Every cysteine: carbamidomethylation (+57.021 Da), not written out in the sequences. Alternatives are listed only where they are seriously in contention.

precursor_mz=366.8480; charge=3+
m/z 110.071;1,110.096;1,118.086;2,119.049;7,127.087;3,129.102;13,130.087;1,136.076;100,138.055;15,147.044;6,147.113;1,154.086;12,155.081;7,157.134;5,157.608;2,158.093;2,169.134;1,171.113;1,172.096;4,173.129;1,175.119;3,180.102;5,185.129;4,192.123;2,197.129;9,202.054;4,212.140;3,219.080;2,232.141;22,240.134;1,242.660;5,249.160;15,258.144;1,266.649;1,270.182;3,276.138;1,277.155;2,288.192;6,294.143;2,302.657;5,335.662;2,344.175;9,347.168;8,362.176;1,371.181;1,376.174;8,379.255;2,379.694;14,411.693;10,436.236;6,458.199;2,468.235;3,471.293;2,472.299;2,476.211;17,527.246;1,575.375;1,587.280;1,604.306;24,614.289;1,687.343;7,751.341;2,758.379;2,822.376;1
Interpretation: YLAM[Oxidation]KEDGR
Conf.: 99%
Other candidates: none
Modifications: oxidation on M4; Molecular formula: C46H75N13O16S; Bond coverage: 8 of 8
Identified fragments:
mz,ion
136.076,Y immonium
157.134,int LA-CO
158.093,y1-NH3
175.119,y1
185.129,int LA
219.080,int AM[Oxidation]
232.141,y2
240.134,int KE-H2O
249.160,a2
258.144,int KE
276.138,int M[Oxidation]K
277.155,b2
294.143,y5-NH3++
302.657,y5++
344.175,y6-CH4SO++
347.168,y3
376.174,y6++
379.694,y7-CH4SO++
411.693,y7++
436.236,y8-CH4SO++
458.199,y4-H2O
468.235,y8++
476.211,y4
587.280,y5-NH3
604.306,y5
687.343,y6-CH4SO
751.341,y6
758.379,y7-CH4SO
822.376,y7

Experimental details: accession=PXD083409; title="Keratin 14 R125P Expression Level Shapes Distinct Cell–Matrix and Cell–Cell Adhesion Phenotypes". The sample is from Homo sapiens. Cells grown 72 h, crosslinked with DTBP, lysed in RIPA, cell bodies washed off, adhesion complexes scraped, acetone-precipitated, in-gel trypsin digested; nanoLC-MS/MS (UltiMate 3000, Q Exactive HF, 60 min gradient), Mascot/Scaffold spectral counting. Conditions of this sample: material: integrin adhesion complexes from keratinocytes; time: 72 h culture; extract: DTBP-crosslinked integrin adhesion complex isolation, in-gel trypsin digestion. Protease: trypsin. Instrument used: Q Exactive HF.